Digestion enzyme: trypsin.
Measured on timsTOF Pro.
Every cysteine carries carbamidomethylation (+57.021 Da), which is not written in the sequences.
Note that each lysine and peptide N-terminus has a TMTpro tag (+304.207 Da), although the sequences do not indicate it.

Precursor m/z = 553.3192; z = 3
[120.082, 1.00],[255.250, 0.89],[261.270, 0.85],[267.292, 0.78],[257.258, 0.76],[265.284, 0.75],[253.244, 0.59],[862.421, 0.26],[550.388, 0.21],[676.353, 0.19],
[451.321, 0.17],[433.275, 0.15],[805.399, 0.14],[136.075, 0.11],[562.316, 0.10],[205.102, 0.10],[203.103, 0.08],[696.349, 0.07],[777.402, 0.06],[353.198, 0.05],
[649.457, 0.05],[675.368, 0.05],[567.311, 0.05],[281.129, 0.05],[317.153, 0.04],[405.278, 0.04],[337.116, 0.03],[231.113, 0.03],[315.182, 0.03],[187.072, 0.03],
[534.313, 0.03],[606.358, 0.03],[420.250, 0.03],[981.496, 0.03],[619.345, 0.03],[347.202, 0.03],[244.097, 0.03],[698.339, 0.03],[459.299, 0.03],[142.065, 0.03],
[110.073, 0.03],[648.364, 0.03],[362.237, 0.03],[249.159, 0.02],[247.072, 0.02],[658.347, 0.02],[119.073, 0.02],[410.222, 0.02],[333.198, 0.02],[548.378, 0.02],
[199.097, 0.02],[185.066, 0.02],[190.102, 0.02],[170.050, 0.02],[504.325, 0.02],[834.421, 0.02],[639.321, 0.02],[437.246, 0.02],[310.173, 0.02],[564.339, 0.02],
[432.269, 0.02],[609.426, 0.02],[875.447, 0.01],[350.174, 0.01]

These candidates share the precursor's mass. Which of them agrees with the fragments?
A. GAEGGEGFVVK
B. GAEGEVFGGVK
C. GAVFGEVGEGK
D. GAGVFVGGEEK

Answer: A

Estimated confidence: 99%
Peak identities:
- imm F, 120.082
- b7, 862.421
- y2, 550.388
- b5, 676.353
- y1, 451.321
- b2, 433.275
- b6, 805.399
- b3, 562.316
- a6, 777.402
- y3, 649.457
- a2, 405.278
- a3, 534.313
- b4, 619.345
- a5, 648.364
- b1, 362.237
- b5-H2O, 658.347